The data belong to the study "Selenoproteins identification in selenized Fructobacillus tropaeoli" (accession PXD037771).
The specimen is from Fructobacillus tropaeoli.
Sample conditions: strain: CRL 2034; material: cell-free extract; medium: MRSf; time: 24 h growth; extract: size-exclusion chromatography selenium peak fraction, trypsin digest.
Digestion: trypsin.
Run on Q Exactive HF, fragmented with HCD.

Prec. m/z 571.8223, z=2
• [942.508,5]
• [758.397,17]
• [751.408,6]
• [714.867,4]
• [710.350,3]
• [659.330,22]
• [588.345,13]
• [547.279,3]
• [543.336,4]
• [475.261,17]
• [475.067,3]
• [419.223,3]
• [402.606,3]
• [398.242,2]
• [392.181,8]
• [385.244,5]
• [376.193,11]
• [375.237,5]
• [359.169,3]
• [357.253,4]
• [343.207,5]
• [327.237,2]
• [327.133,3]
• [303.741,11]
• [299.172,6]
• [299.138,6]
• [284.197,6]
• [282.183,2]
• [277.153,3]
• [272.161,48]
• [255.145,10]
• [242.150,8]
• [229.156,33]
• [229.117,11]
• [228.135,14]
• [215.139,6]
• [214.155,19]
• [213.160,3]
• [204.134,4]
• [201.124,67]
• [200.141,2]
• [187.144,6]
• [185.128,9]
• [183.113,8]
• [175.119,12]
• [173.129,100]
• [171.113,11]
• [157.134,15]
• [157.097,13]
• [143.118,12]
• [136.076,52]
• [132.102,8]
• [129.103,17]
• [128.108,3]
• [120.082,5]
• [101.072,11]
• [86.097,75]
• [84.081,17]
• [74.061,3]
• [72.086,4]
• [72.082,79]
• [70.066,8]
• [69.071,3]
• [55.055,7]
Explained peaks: 175.119 y1, 343.207 y3, 659.330 y6, 758.397 y7, 942.508 y9, 201.124 b2, 272.161 b3, 385.244 b4, 255.145 y2-NH3, 183.113 b2-H2O, 74.061 a1, 173.129 a2, 143.118 int VA-CO, 157.134 int AI-CO, 171.113 int VA, 185.128 int AI, 213.160 int IV, 284.197 int VAI, 398.242 int IVAN, 70.066 imm. P, 72.082 imm. V, 86.097 imm. L/I
Call: TVAIVANMAPR
Certainty: almost certain, 99%
Calculated monoisotopic mass: 1141.6278 Da | Mass error: +2.0 ppm | Share of listed intensity explained: 59% | Backbone bonds with an ion: 6 of 10 | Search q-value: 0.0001 | Protein match: Methionine--tRNA ligase (metG, A0A3F3HG39) | Location: 634-644 | Order taken from the database: T1-V2, A6-M8, A9-P10